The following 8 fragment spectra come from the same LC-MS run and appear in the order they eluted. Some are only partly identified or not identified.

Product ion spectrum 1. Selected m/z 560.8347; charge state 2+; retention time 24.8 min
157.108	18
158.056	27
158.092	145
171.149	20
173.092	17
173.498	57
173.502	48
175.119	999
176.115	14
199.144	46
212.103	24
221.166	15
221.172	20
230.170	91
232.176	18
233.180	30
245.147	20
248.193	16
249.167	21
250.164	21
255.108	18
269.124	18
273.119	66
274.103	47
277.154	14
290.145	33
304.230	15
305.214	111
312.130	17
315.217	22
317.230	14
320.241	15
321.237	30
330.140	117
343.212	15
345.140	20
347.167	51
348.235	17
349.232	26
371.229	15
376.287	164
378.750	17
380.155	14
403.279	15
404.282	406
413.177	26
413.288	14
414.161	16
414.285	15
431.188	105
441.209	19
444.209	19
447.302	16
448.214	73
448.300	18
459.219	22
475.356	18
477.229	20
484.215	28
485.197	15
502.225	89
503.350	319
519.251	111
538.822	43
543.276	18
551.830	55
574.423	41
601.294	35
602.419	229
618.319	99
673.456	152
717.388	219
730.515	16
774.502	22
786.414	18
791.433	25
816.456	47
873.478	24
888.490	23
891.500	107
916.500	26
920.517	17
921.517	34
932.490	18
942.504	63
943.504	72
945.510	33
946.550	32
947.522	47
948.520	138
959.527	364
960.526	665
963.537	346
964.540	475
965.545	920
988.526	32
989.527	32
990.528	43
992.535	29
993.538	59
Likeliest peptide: [TMTpro]-VVVAEGSR
Match confidence: tentative
Ions assigned:
y1 175.119
b1 404.282
b2 503.350
b3 602.419
y7 717.388
a1 376.287
b4 673.456
y1-NH3 158.092
tag ion 305.214
y5 519.251
y4-NH3 431.188
y6 618.319
y5-NH3 502.225
y4 448.214
precursor-H2O 2+ 551.830
internal EGS 274.103
a3 574.423
y6-NH3 601.294
b7 946.550
internal AEGS 345.140
y1-H2O 157.108
a2 475.356

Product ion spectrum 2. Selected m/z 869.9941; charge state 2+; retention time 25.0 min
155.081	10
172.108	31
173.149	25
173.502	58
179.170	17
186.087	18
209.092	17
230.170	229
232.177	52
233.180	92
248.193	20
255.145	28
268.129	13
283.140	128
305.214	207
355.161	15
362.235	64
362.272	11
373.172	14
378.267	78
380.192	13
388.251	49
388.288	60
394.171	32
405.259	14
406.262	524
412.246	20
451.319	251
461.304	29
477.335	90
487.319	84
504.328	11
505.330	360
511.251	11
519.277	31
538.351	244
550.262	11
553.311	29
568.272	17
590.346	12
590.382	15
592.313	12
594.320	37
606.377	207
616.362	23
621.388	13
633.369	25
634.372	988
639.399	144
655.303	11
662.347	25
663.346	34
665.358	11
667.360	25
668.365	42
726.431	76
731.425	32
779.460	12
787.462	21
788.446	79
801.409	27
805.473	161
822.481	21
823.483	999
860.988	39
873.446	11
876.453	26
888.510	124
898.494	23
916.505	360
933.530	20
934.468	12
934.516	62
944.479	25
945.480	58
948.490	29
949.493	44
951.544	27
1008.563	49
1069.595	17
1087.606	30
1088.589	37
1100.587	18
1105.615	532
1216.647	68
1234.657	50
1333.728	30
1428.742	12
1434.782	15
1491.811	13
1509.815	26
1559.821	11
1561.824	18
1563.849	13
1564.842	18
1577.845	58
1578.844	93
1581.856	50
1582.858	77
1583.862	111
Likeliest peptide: [TMTpro]-TVEPGQPSTSK[TMTpro]
Match confidence: confident
Molecular formula: C63[13C]14H129N15[15N]4O25; Precursor mass error: -1.2 ppm; Intensity explained: 76%
Ions assigned:
y5 823.483
b3 634.372
y8 1105.615
b1 406.262
b2 505.330
b6 916.505
y1 451.319
y2 538.351
a3 606.377
tag ion 305.214
y5-H2O 805.473
y3 639.399
internal PGQ 283.140
a6 888.510
a2 477.335
b2-H2O 487.319
b5 788.446
a1 378.267
y4 726.431
y9-H2O 1216.647
y6-NH3 934.516
y9 1234.657
y7 1008.563
precursor-H2O 2+ 860.988
y8-NH3 1088.589
b4 731.425
y8-H2O 1087.606
y10 1333.728
y8 2+ 553.311
y6 951.544
y10 2+ 667.360
b3-H2O 616.362
b6-H2O 898.494
y6-H2O 933.530
y5 2+ 412.246
internal GQ 186.087
b8 1100.587
internal PGQPST 568.272
internal PSTS 373.172
y3-H2O 621.388
internal PGQP 380.192
internal PG 155.081

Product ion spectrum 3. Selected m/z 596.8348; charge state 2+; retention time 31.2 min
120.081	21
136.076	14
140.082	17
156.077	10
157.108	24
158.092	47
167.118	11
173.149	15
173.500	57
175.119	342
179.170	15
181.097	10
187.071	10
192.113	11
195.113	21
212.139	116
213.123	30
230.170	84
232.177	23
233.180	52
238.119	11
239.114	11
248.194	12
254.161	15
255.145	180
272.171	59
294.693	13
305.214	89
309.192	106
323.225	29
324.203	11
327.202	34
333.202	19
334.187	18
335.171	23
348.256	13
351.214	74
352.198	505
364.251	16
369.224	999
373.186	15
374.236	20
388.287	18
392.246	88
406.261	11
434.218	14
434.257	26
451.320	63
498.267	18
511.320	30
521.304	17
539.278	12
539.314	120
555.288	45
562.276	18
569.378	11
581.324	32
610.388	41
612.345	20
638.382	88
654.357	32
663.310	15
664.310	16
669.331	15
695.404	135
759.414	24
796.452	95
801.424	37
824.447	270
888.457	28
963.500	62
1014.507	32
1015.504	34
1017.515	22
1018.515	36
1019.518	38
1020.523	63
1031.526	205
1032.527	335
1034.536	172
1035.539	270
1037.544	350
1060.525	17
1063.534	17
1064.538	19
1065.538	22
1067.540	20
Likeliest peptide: [TMTpro]-SFVGEPPR
Match confidence: confident
Molecular formula: C48[13C]7H86N12[15N]2O15; Precursor mass error: -1.9 ppm; Intensity explained: 55%
Ions assigned:
y3 369.224
y3-NH3 352.198
y1 175.119
b5 824.447
y2-NH3 255.145
b4 695.404
b2 539.314
a5 796.452
tag ion 305.214
b1 392.246
b3 638.382
y3-H2O 351.214
y2 272.171
y1-NH3 158.092
y5 555.288
a3 610.388
y7 801.424
y6 654.357
a2 511.320
y1-H2O 157.108
imm(F) 120.081
internal PP 195.113
y4 498.267
b2-H2O 521.304
a1 364.251
y2-H2O 254.161
internal PP-CO 167.118
internal GE 187.071

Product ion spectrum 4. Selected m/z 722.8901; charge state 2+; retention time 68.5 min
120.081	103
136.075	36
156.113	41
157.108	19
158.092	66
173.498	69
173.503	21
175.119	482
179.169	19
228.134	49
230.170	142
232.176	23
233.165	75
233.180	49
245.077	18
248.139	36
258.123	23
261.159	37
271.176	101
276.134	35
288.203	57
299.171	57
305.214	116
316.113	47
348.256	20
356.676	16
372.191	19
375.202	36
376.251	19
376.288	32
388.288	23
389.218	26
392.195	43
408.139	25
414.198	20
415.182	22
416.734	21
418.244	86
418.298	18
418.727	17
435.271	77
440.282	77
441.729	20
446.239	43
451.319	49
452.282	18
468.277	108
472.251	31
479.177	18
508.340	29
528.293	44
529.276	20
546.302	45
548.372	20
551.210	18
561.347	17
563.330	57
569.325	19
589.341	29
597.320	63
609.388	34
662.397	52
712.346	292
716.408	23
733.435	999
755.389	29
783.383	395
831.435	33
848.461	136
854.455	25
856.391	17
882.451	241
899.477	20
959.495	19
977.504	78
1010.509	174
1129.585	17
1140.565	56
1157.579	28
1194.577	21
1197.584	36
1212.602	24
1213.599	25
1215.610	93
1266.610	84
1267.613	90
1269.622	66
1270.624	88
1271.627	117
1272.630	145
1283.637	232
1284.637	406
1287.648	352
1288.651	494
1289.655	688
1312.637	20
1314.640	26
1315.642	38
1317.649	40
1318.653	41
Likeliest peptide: [TMTpro]-YEDAVQFIR
Match confidence: confident
Molecular formula: C60[13C]7H102N14[15N]2O19; Precursor mass error: -1.8 ppm; Intensity explained: 52%
Ions assigned:
y6 733.435
y1 175.119
b4 783.383
b3 712.346
b5 882.451
b6 1010.509
y7 848.461
tag ion 305.214
b1 468.277
imm(F) 120.081
y2-NH3 271.176
y3-NH3 418.244
y8 977.504
a1 440.282
y3 435.271
internal FI-CO 233.165
y1-NH3 158.092
b2 597.320
y2 288.203
internal AVQ 299.171
y4 563.330
y5 662.397
internal VQ 228.134
internal EDA 316.113
y4-NH3 546.302
internal AVQF 446.239
internal FI 261.159
imm(Y) 136.075
internal VQF 375.202
internal QF-CO 248.139
internal QF 276.134
y7-NH3 831.435
a4 755.389
b7 1157.579
internal QFI 389.218
a5 854.455
y6-NH3 716.408
internal EDAV 415.182
internal DAVQ 414.198
y8-H2O 959.495
y1-H2O 157.108
a2 569.325
internal ED 245.077
a7 1129.585

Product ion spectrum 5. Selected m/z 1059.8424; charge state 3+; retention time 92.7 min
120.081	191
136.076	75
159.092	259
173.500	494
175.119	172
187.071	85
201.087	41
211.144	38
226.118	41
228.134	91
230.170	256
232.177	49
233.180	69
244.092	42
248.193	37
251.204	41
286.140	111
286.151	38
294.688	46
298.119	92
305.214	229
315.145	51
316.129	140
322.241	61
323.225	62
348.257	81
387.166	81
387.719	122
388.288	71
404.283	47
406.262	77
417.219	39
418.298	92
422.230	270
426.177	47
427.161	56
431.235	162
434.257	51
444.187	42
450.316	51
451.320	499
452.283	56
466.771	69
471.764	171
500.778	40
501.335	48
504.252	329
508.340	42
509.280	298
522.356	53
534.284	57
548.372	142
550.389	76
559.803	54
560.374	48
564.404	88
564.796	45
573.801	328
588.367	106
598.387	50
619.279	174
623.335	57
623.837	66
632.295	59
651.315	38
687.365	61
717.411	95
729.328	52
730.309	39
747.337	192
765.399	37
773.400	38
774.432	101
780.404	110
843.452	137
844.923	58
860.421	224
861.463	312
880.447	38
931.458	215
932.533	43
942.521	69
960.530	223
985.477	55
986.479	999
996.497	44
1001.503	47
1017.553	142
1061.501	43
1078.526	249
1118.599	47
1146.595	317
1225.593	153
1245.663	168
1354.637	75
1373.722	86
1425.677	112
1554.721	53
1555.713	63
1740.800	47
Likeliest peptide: [TMTpro]-M[Oxidation]LSEGSVGEVQWEAEFFALQDSNQR
Match confidence: confident
Molecular formula: C132[13C]7H210N34[15N]2O47S; Precursor mass error: +0.3 ppm; Intensity explained: 41%
Ions assigned:
y4 504.252
b9-CH4SO 1146.595
b6-CH4SO 861.463
imm(W) 159.092
y9 1078.526
tag ion 305.214
y7 860.421
b7-CH4SO 960.530
y8 931.458
y6 747.337
imm(F) 120.081
y5 619.279
y1 175.119
b10-CH4SO 1245.663
y10 1225.593
b8-CH4SO 1017.553
y12 1425.677
internal VGE 286.140
b3-CH4SO 588.367
b5-CH4SO 774.432
b4-CH4SO 717.411
b11-CH4SO 1373.722
internal WEA 387.166
y11 1354.637
y13 M+1 1555.713
y13 1554.721
y6-H2O 729.328
b2-CH4SO 501.335
internal QWE-H2O 426.177
y14 1740.800
y9-NH3 1061.501
internal QWE 444.187
y6-NH3 730.309
y3 417.219
y2-NH3 286.151

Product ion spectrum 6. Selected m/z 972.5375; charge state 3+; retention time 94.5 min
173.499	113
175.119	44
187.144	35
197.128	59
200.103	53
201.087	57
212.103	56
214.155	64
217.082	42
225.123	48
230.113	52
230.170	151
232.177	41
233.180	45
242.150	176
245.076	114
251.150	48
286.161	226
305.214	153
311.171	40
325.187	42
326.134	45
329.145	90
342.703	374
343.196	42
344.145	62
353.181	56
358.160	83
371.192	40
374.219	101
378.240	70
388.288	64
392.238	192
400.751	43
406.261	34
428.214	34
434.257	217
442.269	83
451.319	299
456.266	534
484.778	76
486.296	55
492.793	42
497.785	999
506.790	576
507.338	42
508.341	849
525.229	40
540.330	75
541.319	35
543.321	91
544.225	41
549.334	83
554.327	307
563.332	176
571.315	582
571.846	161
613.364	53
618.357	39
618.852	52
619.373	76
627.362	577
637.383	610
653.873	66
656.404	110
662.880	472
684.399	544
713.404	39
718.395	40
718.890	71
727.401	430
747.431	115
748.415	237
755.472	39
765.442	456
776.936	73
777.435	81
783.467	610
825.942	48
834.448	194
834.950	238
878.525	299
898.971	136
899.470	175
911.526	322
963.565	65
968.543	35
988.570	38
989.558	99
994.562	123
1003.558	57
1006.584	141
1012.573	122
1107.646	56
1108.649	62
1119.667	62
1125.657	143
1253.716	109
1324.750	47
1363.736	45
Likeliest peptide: [TMTpro]-EHLVQTLQAEVDELQIQEGK[TMTpro]
Match confidence: confident
Molecular formula: C115[13C]14H213N29[15N]4O42; Precursor mass error: +0.3 ppm; Intensity explained: 90%
Ions assigned:
b6-H2O 2+ 497.785
y2 508.341
b4 783.467
y3 637.383
b2 571.315
b8 2+ 627.362
b6 2+ 506.790
b3 684.399
b5 2+ 456.266
b9 2+ 662.880
y4 765.442
b10 2+ 727.401
b3 2+ 342.703
b5 911.526
b7-H2O 2+ 554.327
y5 878.525
y1 451.319
b12 2+ M+1 834.950
y4-NH3 748.415
b2 2+ 286.161
b1 434.257
b12 2+ 834.448
b4 2+ 392.238
b7 2+ 563.332
internal LQ 242.150
b13 2+ M+1 899.470
tag ion 305.214
b7 1125.657
y6 1006.584
b13 2+ 898.971
b6-H2O 994.562
b6 1012.573
y4-H2O 747.431
internal DE 245.076
a3 656.404
b8 1253.716
y4-H2O 2+ 374.219
y6-NH3 989.558
a2 543.321
internal QAE 329.145
internal LVQT 442.269
internal DEL 358.160
b11 2+ M+1 777.435
y3-H2O 619.373
b11 2+ 776.936
b10-NH3 2+ 718.890
b9-H2O 2+ 653.873
internal LQ-CO 214.155
y7 1119.667
internal EVD 344.145
b7-H2O M+1 1108.649
internal AE 201.087
b7-H2O 1107.646
internal ELQ-H2O 353.181
internal QT-H2O 212.103
internal QA 200.103
b8-NH3 2+ 618.852
internal QT 230.113
b12-NH3 2+ 825.942
internal HL 251.150
b9 1324.750
y9 1363.736
internal EVD-H2O 326.134
internal QTL 343.196
internal QTL-H2O 325.187
internal DE-CO 217.082
b10-H2O 2+ 718.395
internal ELQ 371.192
b8-H2O 2+ 618.357
a4 755.472
y6-H2O 988.570
a1 406.261
internal QAEV 428.214

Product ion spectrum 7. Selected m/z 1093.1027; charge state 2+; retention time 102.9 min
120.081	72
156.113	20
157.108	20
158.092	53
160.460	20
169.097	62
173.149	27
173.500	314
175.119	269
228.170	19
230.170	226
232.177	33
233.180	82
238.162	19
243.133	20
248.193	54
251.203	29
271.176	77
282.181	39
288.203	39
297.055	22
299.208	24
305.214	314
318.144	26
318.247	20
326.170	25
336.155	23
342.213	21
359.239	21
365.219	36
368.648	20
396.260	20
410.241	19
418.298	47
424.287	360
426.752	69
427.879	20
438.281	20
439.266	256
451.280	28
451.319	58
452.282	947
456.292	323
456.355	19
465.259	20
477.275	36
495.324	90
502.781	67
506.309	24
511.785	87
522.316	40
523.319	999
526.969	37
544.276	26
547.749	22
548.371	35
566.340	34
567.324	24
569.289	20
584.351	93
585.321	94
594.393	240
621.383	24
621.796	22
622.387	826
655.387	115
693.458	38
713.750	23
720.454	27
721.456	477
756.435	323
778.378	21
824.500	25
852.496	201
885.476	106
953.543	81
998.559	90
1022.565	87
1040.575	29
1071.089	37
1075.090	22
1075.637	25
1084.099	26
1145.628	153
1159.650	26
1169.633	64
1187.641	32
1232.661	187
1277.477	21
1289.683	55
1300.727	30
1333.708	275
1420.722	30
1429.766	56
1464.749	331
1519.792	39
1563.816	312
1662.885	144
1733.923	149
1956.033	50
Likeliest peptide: [TMTpro]-FAVVMTSFLETAQPALR
Match confidence: confident
Molecular formula: C94[13C]7H162N22[15N]2O27S; Precursor mass error: -1.3 ppm; Intensity explained: 80%
Ions assigned:
b2 523.319
b1 452.282
b3 622.387
b4 721.456
a1 424.287
y13 1464.749
y7 756.435
y4 456.292
tag ion 305.214
y14 1563.816
y12 1333.708
y1 175.119
y4-NH3 439.266
a3 594.393
b5 852.496
y11 1232.661
y10 1145.628
y16 1733.923
y15 1662.885
y6 655.387
y8 885.476
y5 584.351
a2 495.324
y9 998.559
b7-H2O 1022.565
b6 953.543
y2-NH3 271.176
imm(F) 120.081
b8-H2O 1169.633
internal PA 169.097
b10 1429.766
y1-NH3 158.092
internal PAL 282.181
y2 288.203
a4 693.458
b8 1187.641
b9 1300.727
b7 1040.575
precursor-H2O 2+ 1084.099
a8 1159.650
internal TSF-H2O 318.144
a5 824.500
y5-NH3 567.324
internal TSF 336.155
y3-NH3 342.213
y3 359.239
internal LE 243.133
y4-H2O 438.281
y1-H2O 157.108
internal QPAL 410.241

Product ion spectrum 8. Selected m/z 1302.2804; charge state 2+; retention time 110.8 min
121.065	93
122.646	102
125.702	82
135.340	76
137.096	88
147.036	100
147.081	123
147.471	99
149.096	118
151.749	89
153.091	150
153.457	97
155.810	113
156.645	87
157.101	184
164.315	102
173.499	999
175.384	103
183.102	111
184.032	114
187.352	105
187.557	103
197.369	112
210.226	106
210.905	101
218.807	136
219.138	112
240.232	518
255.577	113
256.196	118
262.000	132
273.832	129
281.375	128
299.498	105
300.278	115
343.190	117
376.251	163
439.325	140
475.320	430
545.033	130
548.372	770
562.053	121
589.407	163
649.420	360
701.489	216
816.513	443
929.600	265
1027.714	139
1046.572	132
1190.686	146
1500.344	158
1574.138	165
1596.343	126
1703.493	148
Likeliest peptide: [TMTpro]-AVILDLLQEALTEAGLTPK[TMTpro]
Match confidence: fairly confident
Molecular formula: C106[13C]14H205N23[15N]4O35; Precursor mass error: +0.8 ppm; Intensity explained: 28%
Ions assigned:
y2 548.372
b5 816.513
b2 475.320
y3 649.420
b6 929.600
b4 701.489
b1 376.251

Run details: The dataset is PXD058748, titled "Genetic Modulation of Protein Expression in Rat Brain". The specimen is from Rattus norvegicus. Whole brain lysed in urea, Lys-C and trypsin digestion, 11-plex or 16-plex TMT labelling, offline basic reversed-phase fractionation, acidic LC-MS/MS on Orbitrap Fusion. Sample details: material: whole brain. Digest: trypsin. Instrument = Orbitrap Fusion; fragmentation = HCD.